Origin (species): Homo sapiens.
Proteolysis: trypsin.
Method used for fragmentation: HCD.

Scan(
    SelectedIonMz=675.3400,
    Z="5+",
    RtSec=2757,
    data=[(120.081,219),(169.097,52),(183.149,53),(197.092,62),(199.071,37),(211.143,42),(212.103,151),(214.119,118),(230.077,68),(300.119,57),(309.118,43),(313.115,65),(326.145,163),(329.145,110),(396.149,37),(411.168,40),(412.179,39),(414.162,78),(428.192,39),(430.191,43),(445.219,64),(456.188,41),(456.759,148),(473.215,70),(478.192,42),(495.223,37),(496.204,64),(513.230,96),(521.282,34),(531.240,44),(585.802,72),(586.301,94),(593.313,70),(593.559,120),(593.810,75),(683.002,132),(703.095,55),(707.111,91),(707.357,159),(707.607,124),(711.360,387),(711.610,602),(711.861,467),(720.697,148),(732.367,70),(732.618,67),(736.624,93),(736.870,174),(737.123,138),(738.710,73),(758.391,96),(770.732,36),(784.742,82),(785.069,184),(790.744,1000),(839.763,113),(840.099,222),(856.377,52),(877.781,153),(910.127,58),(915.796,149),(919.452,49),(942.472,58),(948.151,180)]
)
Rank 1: VNDTTPNNFPLLYEEALRDEEERAGARPR
Match confidence: 0.99
Formula: C144H226N44O50
Calculated mass: 3371.6494 Da
Cleavages seen: 15 of 28
Order not fixed by the main ion series: V1-N2, E14-D19, E22-R29
Explained peaks: 456.759 = y8(2+), 521.282 = y9(2+), 585.802 = y10(2+), 942.472 = y16(2+), 683.002 = y17(3+), 720.697 = y18(3+), 758.391 = y19(3+), 790.744 = y20(3+), 839.763 = y21(3+), 877.781 = y22(3+), 915.796 = y23(3+), 948.151 = y24(3+), 214.119 = b2, 329.145 = b3, 430.191 = b4, 531.240 = b5, 856.377 = b8, 197.092 = b2-NH3, 412.179 = b4-H2O, 513.230 = b5-H2O, 326.145 = int. PNN, 473.215 = int. PNNF, 120.081 = immonium F, 586.301 = y10(2+) iso1, 840.099 = y21(3+) iso1